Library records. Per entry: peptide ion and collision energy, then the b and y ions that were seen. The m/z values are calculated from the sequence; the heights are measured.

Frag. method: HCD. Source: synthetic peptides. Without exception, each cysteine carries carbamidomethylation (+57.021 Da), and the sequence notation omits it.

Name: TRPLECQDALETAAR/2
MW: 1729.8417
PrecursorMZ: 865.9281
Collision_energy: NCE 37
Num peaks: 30
175.1190 723 y1
246.1561 92 y2
258.1561 505 b2
317.1932 92 y3
418.2408 586 y4
468.2929 46 b4
500.7295 138 b8 2+
536.2480 218 b9 2+
547.2834 92 y5
592.7900 69 b10 2+
597.3355 230 b5
657.3113 34 b11 2+
660.3675 80 y6
731.4046 999 y7
737.3538 310 y13 2+
757.3661 69 b6
815.4043 92 y14 2+
846.4316 184 y8
885.4247 34 b7
974.4902 149 y9
1000.4517 746 b8
1071.4888 379 b9
1134.5208 436 y10
1184.5729 126 b10
1263.5634 287 y11
1313.6155 276 b11
1414.6631 57 b12
1473.7002 838 y13
1485.7002 57 b13
1556.7373 69 b14

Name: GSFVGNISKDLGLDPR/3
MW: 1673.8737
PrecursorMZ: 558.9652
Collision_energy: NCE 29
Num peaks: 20
145.0608 30 b2
175.1190 30 y1
272.1717 999 y2
292.1292 80 b3
387.1987 10 y3
391.1976 30 b4
500.2827 20 y4
500.7747 20 y9 2+
503.2536 10 b10 2+
557.3042 150 y5
614.3383 30 y11 2+
642.8489 310 y12 2+
670.3882 30 y6
692.3832 170 y13 2+
765.9174 70 y14 2+
785.4152 40 y7
913.5101 10 y8
1000.5422 20 y9
1005.5000 60 b10
1113.6262 30 y10

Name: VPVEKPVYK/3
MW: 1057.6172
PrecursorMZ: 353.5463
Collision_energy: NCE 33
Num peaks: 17
147.1128 330 y1
197.1284 589 b2
253.6523 140 y4 2+
310.1761 629 y2
317.6998 20 y5 2+
325.6972 30 b6 2+
382.2211 30 y6 2+
409.2445 160 y3
425.2395 10 b4
431.7553 140 y7 2+
480.2816 70 y8 2+
506.2973 999 y4
553.3344 50 b5
634.3923 270 y5
650.3872 40 b6
763.4349 330 y6
862.5033 180 y7

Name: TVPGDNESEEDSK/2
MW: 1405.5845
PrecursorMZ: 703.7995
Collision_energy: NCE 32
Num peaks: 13
147.1128 40 y1
201.1234 70 b2
234.1448 200 y2
349.1718 50 y3
478.2144 40 y4
603.7415 999 y11 2+
607.2570 30 y5
694.2890 80 y6
823.3316 40 y7
937.3745 60 y8
1052.4015 60 y9
1109.4230 210 y10
1206.4757 280 y11

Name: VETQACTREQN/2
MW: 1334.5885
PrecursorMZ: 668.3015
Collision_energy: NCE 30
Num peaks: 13
133.0608 100 y1
229.1183 809 b2
261.1194 80 y2
330.1660 150 b3
529.2617 120 b5
546.2631 180 y4
554.2460 240 y9 2+
647.3107 270 y5
807.3414 709 y6
878.3785 999 y7
1006.4371 320 y8
1075.4836 70 b9
1107.4847 649 y9

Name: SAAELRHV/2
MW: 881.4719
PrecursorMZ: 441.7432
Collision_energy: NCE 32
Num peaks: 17
118.0863 80 y1
159.0764 589 b2
230.1135 120 b3
255.1452 180 y2
262.6688 30 y4 2+
327.1901 60 y5 2+
359.1561 30 b4
362.7086 300 y6 2+
383.2037 30 b7 2+
398.2272 130 y7 2+
411.2463 130 y3
524.3303 529 y4
628.3413 120 b6
653.3729 500 y5
724.4100 999 y6
765.4002 60 b7
795.4471 90 y7

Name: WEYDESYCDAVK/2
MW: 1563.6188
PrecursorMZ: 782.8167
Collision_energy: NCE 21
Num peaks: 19
147.1128 110 y1
246.1812 40 y2
316.1292 699 b2
317.2183 30 y3
432.2453 50 y4
479.1925 100 b3
592.2759 140 y5
594.2195 50 b4
625.2557 90 y10 2+
723.2620 40 b5
755.3392 140 y6
810.2941 30 b6
842.3713 340 y7
971.4139 150 y8
973.3574 30 b7
1086.4408 320 y9
1249.5042 999 y10
1319.4521 40 b10
1378.5468 120 y11

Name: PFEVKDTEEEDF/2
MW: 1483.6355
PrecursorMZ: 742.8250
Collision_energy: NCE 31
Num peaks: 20
166.0863 979 y1
245.1284 809 b2
281.1132 899 y2
374.1711 999 b3
409.2082 40 b7 2+
410.1558 70 y3
473.2395 490 b4
473.7295 80 b8 2+
538.2507 230 b9 2+
601.3344 90 b5
602.7720 290 b10 2+
660.2855 729 b11 2+
716.3614 170 b6
817.4091 150 b7
1012.4106 220 y8
1111.4790 260 y9
1204.5369 300 b10
1240.5216 350 y10
1319.5637 170 b11
1387.5900 170 y11

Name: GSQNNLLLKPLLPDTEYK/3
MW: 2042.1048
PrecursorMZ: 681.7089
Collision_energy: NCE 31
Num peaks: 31
145.0608 140 b2
147.1128 170 y1
273.1194 30 b3
310.1761 260 y2
376.6767 330 y6 2+
387.1623 40 b4
433.2187 40 y7 2+
439.2187 30 y3
501.2052 30 b5
533.3062 20 b10 2+
538.2871 290 y9 2+
540.2664 190 y4
602.3346 240 y10 2+
614.2892 40 b6
655.2933 70 y5
658.8766 40 y11 2+
715.4187 100 y12 2+
752.3461 999 y6
771.9607 90 y13 2+
828.9822 70 y14 2+
865.4302 230 y7
886.0037 280 y15 2+
950.0330 80 y16 2+
978.5142 100 y8
993.5490 30 y17 2+
1075.5670 649 y9
1178.6892 20 b11
1203.6620 80 y10
1291.7732 20 b12
1316.7460 50 y11
1429.8301 10 y12

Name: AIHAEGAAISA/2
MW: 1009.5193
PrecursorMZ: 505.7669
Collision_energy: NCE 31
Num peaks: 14
177.0870 859 y2
185.1284 20 b2
290.1711 30 y3
322.1874 90 b3
325.6665 10 b7 2+
361.1850 50 b8 2+
393.2245 80 b4
417.7271 10 b9 2+
461.2431 80 b10 2+
522.2671 90 b5
579.2885 60 b6
650.3256 330 b7
721.3628 999 b8
834.4468 240 b9

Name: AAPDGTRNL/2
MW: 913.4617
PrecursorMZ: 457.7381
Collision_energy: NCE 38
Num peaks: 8
143.0815 70 b2
246.1448 10 y2
386.7010 150 y7 2+
402.2459 20 y3
503.2936 30 y4
560.3151 909 y5
675.3420 999 y6
772.3948 160 y7

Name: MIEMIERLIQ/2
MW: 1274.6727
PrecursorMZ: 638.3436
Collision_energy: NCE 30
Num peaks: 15
147.0764 420 y1
245.1318 430 b2
260.1605 160 y2
374.1744 360 b3
452.2250 130 b7 2+
505.2149 70 b4
508.7670 10 b8 2+
529.3456 100 y4
658.3882 310 y5
771.4723 350 y6
902.5128 440 y7
1016.5267 210 b8
1031.5554 999 y8
1129.6108 210 b9
1144.6394 70 y9

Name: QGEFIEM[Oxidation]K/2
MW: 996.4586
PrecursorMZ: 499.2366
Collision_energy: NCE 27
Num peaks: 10
147.1128 230 y1
186.0873 115 b2
294.1482 615 y2
315.1299 154 b3
342.1753 230 y5 2+
423.1908 999 y3
536.2748 922 y4
683.3433 615 y5
812.3859 192 y6
869.4073 230 y7

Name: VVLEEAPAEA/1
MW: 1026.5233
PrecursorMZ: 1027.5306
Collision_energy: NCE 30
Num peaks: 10
199.1441 170 b2
219.0975 80 y2
290.1347 30 y3
312.2282 140 b3
387.1874 999 y4
441.2708 100 b4
458.2245 250 y5
570.3134 110 b5
641.3505 150 b6
738.4033 30 b7